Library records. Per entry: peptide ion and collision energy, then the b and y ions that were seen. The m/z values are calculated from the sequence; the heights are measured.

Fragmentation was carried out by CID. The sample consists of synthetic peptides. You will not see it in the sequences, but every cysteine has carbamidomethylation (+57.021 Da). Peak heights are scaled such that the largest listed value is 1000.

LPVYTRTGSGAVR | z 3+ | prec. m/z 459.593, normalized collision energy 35
173.12 2 y3(2+)
175.12 8 y1
211.14 83 b2
245.14 3 y5(2+)
273.65 1 y6(2+)
274.19 4 y2
310.21 41 b3
324.18 1 y7(2+)
345.22 6 y3
365.72 12 b6(2+)
402.23 32 y8(2+)
402.25 32 y4
416.24 53 b7(2+)
444.75 34 b8(2+)
452.75 120 y9(2+)
473.28 11 b4
488.27 12 b9(2+)
489.28 12 y5
516.78 2 b10(2+)
534.28 599 y10(2+)
546.30 13 y6
552.30 4 b11(2+)
583.82 1000 y11(2+)
601.83 10 b12(2+)
632.34 536 y12(2+)
647.35 13 y7
730.42 2 b6
803.45 1 y8
831.47 1 b7
888.49 1 b8
1103.58 1 b11

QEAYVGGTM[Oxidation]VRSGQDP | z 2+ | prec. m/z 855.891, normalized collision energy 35
258.11 22 b2
329.15 25 b3
359.16 7 y3
416.18 15 y4
492.21 80 b4
503.21 61 y5
503.73 9 y9(2+)
560.76 4 y11(2+)
591.28 115 b5
604.79 17 b11(2+)
610.29 69 y12(2+)
648.30 43 b6
648.31 43 b12(2+)
659.31 258 y6
705.32 21 b7
727.34 128 y14(2+)
740.85 105 b14(2+)
758.38 144 y7
791.86 85 y15(2+)
798.36 1000 b15(2+)
806.37 74 b8
905.41 95 y8
953.40 54 b9
1006.46 130 y9
1052.47 69 b10
1063.48 106 y10
1120.51 767 y11
1208.57 76 b11
1219.57 261 y12
1295.60 24 b12
1352.63 5 b13
1382.64 73 y13
1453.67 66 y14
1480.68 7 b14

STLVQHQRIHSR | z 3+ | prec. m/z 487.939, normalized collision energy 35
175.12 5 y1
189.09 59 b2
200.11 8 y3(2+)
262.15 13 y2
302.17 45 b3
334.70 37 y5(2+)
398.73 161 y6(2+)
401.24 34 b4
467.26 183 y7(2+)
475.76 481 b8(2+)
512.29 18 y4
529.30 12 b5
531.29 375 y8(2+)
580.82 696 y9(2+)
600.83 31 b10(2+)
637.37 1000 y10(2+)
644.35 21 b11(2+)
666.36 41 b6
668.40 8 y5
687.89 49 y11(2+)
794.42 9 b7
796.45 4 y6
933.51 2 y7